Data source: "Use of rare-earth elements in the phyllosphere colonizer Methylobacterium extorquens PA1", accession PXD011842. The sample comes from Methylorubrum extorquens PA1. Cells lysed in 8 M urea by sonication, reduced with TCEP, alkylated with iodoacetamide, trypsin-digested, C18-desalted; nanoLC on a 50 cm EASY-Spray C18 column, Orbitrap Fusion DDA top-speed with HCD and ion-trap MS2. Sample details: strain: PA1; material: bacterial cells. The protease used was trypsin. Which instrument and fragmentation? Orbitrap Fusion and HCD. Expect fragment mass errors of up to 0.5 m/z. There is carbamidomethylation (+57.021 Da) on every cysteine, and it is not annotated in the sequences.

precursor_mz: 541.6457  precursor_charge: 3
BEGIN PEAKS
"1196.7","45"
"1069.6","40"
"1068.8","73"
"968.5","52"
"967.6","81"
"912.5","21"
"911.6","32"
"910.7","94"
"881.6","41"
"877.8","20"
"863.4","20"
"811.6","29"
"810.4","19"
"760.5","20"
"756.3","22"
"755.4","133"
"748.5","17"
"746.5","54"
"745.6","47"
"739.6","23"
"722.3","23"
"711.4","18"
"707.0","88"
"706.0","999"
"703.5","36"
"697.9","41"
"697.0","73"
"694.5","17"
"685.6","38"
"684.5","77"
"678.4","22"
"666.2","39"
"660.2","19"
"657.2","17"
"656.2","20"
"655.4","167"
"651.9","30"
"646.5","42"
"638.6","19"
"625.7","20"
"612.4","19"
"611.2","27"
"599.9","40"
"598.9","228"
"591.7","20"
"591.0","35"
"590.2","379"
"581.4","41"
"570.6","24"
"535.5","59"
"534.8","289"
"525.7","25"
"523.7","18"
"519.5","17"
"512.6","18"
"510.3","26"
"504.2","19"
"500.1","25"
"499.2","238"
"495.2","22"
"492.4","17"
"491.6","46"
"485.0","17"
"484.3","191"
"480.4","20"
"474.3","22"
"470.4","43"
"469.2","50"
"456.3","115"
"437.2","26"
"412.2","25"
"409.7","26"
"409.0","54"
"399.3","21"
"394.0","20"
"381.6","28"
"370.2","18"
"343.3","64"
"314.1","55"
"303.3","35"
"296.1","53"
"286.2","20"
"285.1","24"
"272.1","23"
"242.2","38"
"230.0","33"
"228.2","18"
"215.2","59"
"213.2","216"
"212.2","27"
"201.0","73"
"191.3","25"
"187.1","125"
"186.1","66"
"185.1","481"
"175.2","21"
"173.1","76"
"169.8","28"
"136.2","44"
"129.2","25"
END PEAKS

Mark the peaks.
y1: 175.2
y2: 303.3
y4: 499.2
y6: 684.5
y8: 910.7
y9: 967.6
y9(2+): 484.3
y10: 1068.8
y10(2+): 534.8
y11: 1196.7
y11(2+): 598.9
y12(2+): 655.4
y13(2+): 706.0
y14(2+): 755.4
b2: 213.2
y11-18(2+): 590.2
a2: 185.1
y4 M+1: 500.1
y6 M+1: 685.6
y8 M+1: 911.6
y9 M+1: 968.5
y10 M+1: 1069.6

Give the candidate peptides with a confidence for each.
LVTLQTGPEGKPVQR (confident)

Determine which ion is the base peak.
For m/z 706.0, the assignment is y13(2+): the last 13 residues (TLQTGPEGKPVQR), charge 2+.